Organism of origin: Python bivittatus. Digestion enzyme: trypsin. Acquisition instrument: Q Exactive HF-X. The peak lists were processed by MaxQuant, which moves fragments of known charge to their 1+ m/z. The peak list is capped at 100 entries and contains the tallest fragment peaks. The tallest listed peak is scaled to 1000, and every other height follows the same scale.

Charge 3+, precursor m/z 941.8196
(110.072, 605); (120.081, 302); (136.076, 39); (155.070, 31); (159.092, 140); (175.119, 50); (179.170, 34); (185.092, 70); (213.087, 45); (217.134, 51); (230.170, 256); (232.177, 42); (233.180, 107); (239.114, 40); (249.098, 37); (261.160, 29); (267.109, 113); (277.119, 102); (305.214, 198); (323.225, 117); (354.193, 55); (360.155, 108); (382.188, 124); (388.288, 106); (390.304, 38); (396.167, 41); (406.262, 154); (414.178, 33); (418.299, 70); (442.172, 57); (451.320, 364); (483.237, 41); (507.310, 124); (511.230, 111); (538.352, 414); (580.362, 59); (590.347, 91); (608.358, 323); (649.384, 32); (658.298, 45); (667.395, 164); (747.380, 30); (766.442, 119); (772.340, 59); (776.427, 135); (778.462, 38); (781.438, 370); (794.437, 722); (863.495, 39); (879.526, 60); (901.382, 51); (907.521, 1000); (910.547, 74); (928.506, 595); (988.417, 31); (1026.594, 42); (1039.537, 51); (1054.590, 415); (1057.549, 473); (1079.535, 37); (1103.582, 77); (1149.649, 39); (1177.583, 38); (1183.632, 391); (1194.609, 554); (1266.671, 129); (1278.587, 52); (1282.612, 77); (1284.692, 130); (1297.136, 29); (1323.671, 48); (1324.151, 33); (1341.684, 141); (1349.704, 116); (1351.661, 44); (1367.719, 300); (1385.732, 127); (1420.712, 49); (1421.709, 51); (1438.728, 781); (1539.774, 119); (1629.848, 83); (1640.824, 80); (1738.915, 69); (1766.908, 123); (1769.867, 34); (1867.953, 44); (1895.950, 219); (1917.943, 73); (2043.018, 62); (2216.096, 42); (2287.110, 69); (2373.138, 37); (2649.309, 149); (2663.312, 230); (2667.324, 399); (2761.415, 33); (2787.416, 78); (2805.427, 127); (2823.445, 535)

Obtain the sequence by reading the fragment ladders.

Since the precursor at m/z 941.8196 has charge 3+, its neutral mass is 2822.437 Da.

Series: y; read from: C-terminus; start: water plus a proton (19.018):
y1 451.320: +432.302 = K(+304.21)
y2 538.352: +87.032 = S
y3 667.395: +129.043 = E
y4 781.438: +114.043 = N
y5 928.506: +147.068 = F
y6 1057.549: +129.043 = E
y7 1194.609: +137.060 = H
y8 1341.684: +147.075 = F
y9 1438.728: +97.044 = P
y10 1539.774: +101.046 = T
y11 1640.824: +101.050 = T
y12 1769.867: +129.043 = E
y ion 2216.096: +446.229 = an unresolved gap
Remainder from the last y ion to MH+: 607.35 = a gap, perhaps M(+15.99) + R, after taking off the terminal +304.21

b series (read from the N-terminus; start 1.007, a proton):
b1 406.262: +405.255 = T with the terminal +304.21
b2 507.310: +101.048 = T
b3 608.358: +101.048 = T
b4 794.437: +186.079 = W
b5 907.521: +113.084 = L/I
b6 1054.590: +147.069 = F
b7 1183.632: +129.042 = E
b9 1385.732: +202.100 = possibly T + T
b11 1629.848: +244.116 = a gap, perhaps F + P, or L/I + M
b12 1766.908: +137.060 = H
b13 1895.950: +129.042 = E
b14 2043.018: +147.068 = F
b ion 2373.138: +330.120 = an unresolved gap
From the last b ion to the whole peptide (MH+ - H2O): 432.30 = K(+304.21)

The matched peptide reads (tmtpro)-TTTWLFETTPFHEFNESK(tmtpro) and has a calculated mass of 2822.441 Da. Caveat: nothing in these steps tells L from I.

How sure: confident, 99%
What each peak is: 907.52 (b5), 1438.73 (y9), 794.44 (b4), 110.07 (immonium H), 928.51 (y5), 1194.61 (y7), 2823.45 (precursor), 1057.55 (y6), 1054.59 (b6), 538.35 (y2), 1183.63 (b7), 781.44 (y4), 451.32 (y1), 608.36 (b3), 120.08 (immonium F), 1367.72 (b9-H2O), 1895.95 (b13), 305.21 (whole tag), 667.40 (y3), 406.26 (b1), 1341.68 (y8), 159.09 (immonium W), 776.43 (b4-H2O), 1266.67 (b8-H2O), 1385.73 (b9), 507.31 (b2), 382.19 (internal PFH), 1766.91 (b12), 1539.77 (y10), 766.44 (a4), 267.11 (internal HE), 511.23 (internal PFHE), 277.12 (internal FE), 590.35 (b3-H2O), 1629.85 (b11), 1640.82 (y11), 1738.92 (a12), 2043.02 (b14), 879.53 (a5), 772.34 (internal PFHEFN), 580.36 (a3), 1039.54 (y6-H2O), 1421.71 (y9-NH3), 1420.71 (y9-H2O), 1323.67 (y8-H2O), 658.30 (internal PFHEF), 1867.95 (a13), 2216.10 (y15), 1026.59 (a6), 396.17 (internal FHE-H2O), 483.24 (internal TPFH), 239.11 (internal HE-CO), 1177.58 (y7-NH3), 2373.14 (b17), 249.10 (internal HE-H2O), 1769.87 (y12), 414.18 (internal FHE), 649.38 (y3-H2O), 261.16 (internal LF)